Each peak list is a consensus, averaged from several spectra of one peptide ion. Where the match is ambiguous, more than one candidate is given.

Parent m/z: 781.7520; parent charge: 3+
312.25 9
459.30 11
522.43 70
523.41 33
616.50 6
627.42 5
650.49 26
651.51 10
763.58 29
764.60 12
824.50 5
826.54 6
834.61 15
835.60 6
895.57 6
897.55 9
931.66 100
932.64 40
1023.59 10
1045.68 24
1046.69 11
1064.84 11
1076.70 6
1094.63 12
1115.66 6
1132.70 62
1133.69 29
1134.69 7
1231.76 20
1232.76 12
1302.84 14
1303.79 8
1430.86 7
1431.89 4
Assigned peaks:
y2	312.25
y4	522.43
y5	650.49
y6	763.58
y7	834.61
y8	931.66
y9	1045.68
y10	1132.70
y11	1231.76
y11^2	616.50
y12	1302.84
y13	1430.86
y20^2	1064.84
y10-NH3	1115.66
b8-H2O	824.50
b9-H2O	895.57
b10-H2O	1023.59
b11-H2O	1094.63
y4 iso1	523.41
y5 iso1	651.51
y6 iso1	764.60
y7 iso1	835.60
y8 iso1	932.64
y9 iso1	1046.69
y10 iso1	1133.69
y11 iso1	1232.76
y12 iso1	1303.79
y13 iso1	1431.89
Rank 1: QSPIDISTAQAVSNPALQPLHR, 0.99
PTMs: none
Molecular formula: C101H167N31O33
Theoretical neutral mass: 2342.2343 Da
Matched intensity: 93%

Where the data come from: organism=Zea mays. Peptide fragmentation: HCD. MS2 resolution: low (0.5 m/z tolerance).